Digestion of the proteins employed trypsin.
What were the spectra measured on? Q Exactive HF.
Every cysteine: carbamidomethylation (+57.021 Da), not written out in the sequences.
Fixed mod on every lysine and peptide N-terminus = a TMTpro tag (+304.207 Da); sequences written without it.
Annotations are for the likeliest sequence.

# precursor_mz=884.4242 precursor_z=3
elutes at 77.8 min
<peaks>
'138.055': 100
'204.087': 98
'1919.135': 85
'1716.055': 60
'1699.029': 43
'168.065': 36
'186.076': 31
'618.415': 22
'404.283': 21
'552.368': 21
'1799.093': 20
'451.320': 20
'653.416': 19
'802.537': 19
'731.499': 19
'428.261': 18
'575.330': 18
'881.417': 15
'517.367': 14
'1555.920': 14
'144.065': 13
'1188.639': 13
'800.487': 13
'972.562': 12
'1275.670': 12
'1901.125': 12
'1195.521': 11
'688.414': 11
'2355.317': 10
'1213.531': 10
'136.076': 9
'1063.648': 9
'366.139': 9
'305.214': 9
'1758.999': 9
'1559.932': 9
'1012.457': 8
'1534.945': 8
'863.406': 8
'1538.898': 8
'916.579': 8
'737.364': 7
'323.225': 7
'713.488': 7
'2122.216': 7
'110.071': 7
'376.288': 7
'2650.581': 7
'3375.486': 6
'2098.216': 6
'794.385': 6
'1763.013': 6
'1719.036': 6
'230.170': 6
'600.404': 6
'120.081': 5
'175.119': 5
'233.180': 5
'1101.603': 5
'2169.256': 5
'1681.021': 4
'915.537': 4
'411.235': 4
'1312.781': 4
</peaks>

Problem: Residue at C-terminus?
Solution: Arginine [R].

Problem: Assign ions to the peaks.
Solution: 175.119 (y1), 428.261 (y4), 575.330 (y5), 688.414 (y6), 915.537 (y8), 972.562 (y9), 1101.603 (y10), 1188.639 (y11), 1275.670 (y12), 737.364 (b4), 794.385 (b5), 881.417 (b6), 1012.457 (b7), 1213.531 (b9), 411.235 (y4-NH3), 863.406 (b6-H2O), 1195.521 (b9-H2O), 120.081 (immonium F), 136.076 (immonium Y), 305.214 (tag ion)

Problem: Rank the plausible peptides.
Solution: ESTDGSMNSYSSEGNLIFPGVR [99%]

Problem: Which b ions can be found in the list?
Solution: b4, b5, b6, b7 and b9.